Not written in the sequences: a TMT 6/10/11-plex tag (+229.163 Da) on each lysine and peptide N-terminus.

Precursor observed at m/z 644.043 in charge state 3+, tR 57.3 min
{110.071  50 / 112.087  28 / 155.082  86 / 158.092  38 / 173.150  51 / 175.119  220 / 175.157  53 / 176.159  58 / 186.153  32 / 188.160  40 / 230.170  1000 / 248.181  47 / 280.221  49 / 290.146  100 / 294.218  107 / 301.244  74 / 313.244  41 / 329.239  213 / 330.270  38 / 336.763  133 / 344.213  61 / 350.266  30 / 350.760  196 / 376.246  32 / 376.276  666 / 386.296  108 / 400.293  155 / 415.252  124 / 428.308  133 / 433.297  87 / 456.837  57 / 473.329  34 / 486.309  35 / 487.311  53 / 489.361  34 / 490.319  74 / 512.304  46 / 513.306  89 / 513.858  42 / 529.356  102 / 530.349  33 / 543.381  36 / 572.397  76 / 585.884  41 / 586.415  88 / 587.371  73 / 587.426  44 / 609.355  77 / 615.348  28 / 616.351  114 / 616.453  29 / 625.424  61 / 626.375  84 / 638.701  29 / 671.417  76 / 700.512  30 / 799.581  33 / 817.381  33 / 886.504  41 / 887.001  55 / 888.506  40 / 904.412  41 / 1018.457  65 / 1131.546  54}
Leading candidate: KLVINSGNGAVEDR
Reliability: confident, 99%
Elemental formula: C77[13C]8H146N22[15N]2O26
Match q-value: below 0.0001
Source protein: CD44 antigen (CD44, P16070)
Observed mass: 1929.107 Da
Order not shown by the fragments: N8-G9, A10-E12
Labelled peaks: tag ion = 230.170 | y1 = 175.119 | b2++ = 350.760 | b3++ = 400.293 | b1++ = 294.218 | y2 = 290.146 | b9++ = 671.417 | y10 = 1018.457 | b4++ = 456.837 | y11 = 1131.546 | b1 = 587.426 | b5++ = 513.858 | b7++ = 585.884 | y9 = 904.412 | y1-NH3 = 158.092 | y8 = 817.381 | b3 = 799.581 | b2 = 700.512 | Imm-R-NH3 = 112.087

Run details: The sample was taken from Homo sapiens. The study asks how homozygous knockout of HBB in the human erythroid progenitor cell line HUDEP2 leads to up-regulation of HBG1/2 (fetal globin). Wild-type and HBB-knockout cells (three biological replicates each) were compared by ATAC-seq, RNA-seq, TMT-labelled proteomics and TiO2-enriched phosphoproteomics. Sample conditions: strain: HUDEP2; material: cells; mixed conditions: wild type and HBB knockout. Digestion protease: trypsin. Data were collected with HCD fragmentation on LTQ Orbitrap.